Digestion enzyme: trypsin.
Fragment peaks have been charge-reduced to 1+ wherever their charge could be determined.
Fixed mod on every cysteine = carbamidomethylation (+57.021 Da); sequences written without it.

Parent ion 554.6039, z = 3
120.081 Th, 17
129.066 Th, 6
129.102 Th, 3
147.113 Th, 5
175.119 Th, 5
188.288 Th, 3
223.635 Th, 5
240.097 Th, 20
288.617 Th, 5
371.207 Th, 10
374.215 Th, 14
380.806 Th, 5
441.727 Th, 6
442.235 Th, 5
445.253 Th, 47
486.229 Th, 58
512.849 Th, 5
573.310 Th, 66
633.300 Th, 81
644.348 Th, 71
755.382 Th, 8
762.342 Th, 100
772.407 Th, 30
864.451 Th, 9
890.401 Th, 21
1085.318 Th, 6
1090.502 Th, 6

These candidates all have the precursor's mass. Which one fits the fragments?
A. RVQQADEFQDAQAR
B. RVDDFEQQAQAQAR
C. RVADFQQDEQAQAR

Candidate B: RVDDFEQQAQAQAR. b and y ions with a match: 3 for A, 11 for B and 5 for C.

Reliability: 99%
Peak identities:
175.12	y1
374.22	y3
445.25	y4
573.31	y5
644.35	y6
772.41	y7
371.21	b3
486.23	b4
633.30	b5
762.34	b6
890.40	b7
755.38	y7-17
120.08	b2-17^2+